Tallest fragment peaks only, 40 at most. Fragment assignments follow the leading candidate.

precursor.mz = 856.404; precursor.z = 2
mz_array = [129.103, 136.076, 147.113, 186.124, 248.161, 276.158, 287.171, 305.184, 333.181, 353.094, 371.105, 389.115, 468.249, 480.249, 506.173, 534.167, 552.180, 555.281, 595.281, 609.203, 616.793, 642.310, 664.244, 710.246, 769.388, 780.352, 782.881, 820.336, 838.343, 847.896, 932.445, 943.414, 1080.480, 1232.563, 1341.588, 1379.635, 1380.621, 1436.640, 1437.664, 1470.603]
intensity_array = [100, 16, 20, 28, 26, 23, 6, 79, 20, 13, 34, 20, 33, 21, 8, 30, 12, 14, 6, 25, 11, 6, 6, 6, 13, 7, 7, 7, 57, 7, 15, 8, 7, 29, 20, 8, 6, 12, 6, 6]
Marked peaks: 276.158 y(2) +KE | 333.181 y(3) +G | 480.249 y(4) +F | 595.281 y(5) +D | 780.352 y(7) +NA | 943.414 y(8) +Y | 1080.480 y(9) +H | 1341.588 y(12) +SSS | 1470.603 y(13) +E | 769.388 b(7) | 932.445 b(8) +Y | 1232.563 b(11) +NAD | 616.793 b(11)++ | 1379.635 b(12) +F | 1436.640 b(13) +G | 782.881 b(14)++ +K | 847.896 parent-NH3++ | 136.076 imm(Y)
Best candidate: KLESSSHYNADFGKE
Certainty: confident
Modifications: none; Monoisotopic mass: 1710.7849 Da; Share of listed intensity explained: 30%; Bonds covered: 10 of 14; Neutral mass: 1710.793 Da

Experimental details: Species of origin: Arabidopsis thaliana. Recorded for this sample: strain: Col-0; genotype: wild type; material: seedlings (cotyledons); treatment: lincomycin; time: 6 days after sowing; extract: soluble protein fraction. The digesting enzyme was trypsin. Measured on Q Exactive.